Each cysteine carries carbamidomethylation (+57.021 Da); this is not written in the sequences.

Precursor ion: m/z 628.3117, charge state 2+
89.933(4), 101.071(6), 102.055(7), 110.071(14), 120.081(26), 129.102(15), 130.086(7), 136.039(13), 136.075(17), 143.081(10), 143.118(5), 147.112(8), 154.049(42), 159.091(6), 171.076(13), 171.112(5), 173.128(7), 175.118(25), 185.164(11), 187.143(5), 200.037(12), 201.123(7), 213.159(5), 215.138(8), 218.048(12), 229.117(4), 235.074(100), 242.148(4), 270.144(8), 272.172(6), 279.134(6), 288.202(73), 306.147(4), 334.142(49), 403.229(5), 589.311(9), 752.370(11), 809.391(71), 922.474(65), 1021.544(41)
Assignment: SM(+15.99)VLGYWDIR
How sure: 99%
Other contenders: none
Molecular formula: C57H86N14O16S
Monoisotopic mass: 1254.6067 Da
Mass error: +1.7 ppm
Intensity explained: 71%
Bonds covered: 8 of 9
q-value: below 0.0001
Protein match: Glutathione S-transferase Mu 5 (Gstm5, P48774)
Identified fragments: 175.118 -> y_1; 288.202 -> y_2; 403.229 -> y_3; 589.311 -> y_4; 752.370 -> y_5; 809.391 -> y_6; 922.474 -> y_7; 1021.544 -> y_8; 235.074 -> b_2; 334.142 -> b_3; 171.076 -> b_2-CH4SO; 270.144 -> b_3-CH4SO; 306.147 -> a_3; 143.118 -> LG-CO internal; 171.112 -> LG internal; 185.164 -> VL-CO internal; 201.123 -> DI-CO internal; 213.159 -> VL internal; 229.117 -> DI internal; 136.075 -> Y immonium; 159.091 -> W immonium

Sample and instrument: The sample was taken from Mus musculus. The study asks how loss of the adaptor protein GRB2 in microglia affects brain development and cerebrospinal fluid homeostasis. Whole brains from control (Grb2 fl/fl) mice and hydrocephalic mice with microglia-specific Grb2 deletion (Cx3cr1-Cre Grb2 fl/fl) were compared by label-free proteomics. Conditions of this sample: material: whole brain; genotype: wild type (Grb2 fl/fl control). Proteins were digested with trypsin. Acquisition: HCD on Q Exactive Plus.